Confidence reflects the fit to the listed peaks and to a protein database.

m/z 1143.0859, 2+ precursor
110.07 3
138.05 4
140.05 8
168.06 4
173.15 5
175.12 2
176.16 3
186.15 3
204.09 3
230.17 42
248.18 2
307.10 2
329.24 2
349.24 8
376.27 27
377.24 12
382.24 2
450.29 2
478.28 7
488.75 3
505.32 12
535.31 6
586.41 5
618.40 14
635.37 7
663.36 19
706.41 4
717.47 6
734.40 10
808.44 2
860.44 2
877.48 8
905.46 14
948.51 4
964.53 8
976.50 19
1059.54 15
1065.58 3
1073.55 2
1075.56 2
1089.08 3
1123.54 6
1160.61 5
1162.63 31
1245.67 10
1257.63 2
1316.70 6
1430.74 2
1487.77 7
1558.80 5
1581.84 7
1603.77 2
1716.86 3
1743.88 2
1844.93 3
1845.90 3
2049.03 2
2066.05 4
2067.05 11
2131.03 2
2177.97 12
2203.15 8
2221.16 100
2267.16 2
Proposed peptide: [TMT6plex]-FTGQAGNAM[Oxidation]PTSC[Carbamidomethyl]VLEK[TMT6plex]
Confidence: high
Mods: a TMT 6/10/11-plex tag on the N-terminus, oxidation on M9, carbamidomethylation on C13 and a TMT 6/10/11-plex tag on K17 | Elemental formula: C92[13C]8H163N23[15N]2O31S2 | Mass error: -1.1 ppm | Share of listed intensity explained: 59% | Measured neutral mass: 2284.157 Da
Peak annotations: 376.27 = y1, 505.32 = y2, 618.40 = y3, 717.47 = y4, 964.53 = y6, 1065.58 = y7, 1162.63 = y8, 377.24 = b1, 478.28 = b2, 535.31 = b3, 663.36 = b4, 734.40 = b5, 905.46 = b7, 976.50 = b8, 1123.54 = b9, 1245.67 = y9-CH4SO, 1316.70 = y10-CH4SO, 1430.74 = y11-CH4SO, 1487.77 = y12-CH4SO, 1558.80 = y13-CH4SO, 1743.88 = y15-CH4SO, 1844.93 = y16-CH4SO, 1059.54 = b9-CH4SO, 1257.63 = b11-CH4SO, 1603.77 = b14-CH4SO, 1716.86 = b15-CH4SO, 1845.90 = b16-CH4SO, 349.24 = a1, 450.29 = a2, 635.37 = a4, 706.41 = a5, 948.51 = a8, 230.17 = tag ion

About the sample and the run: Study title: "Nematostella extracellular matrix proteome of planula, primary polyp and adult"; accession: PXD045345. Material from Nematostella vectensis was analysed. Recorded for this sample: material: decellularized mesoglea (extracellular matrix). The digest was prepared with trypsin. The instrument was Q Exactive.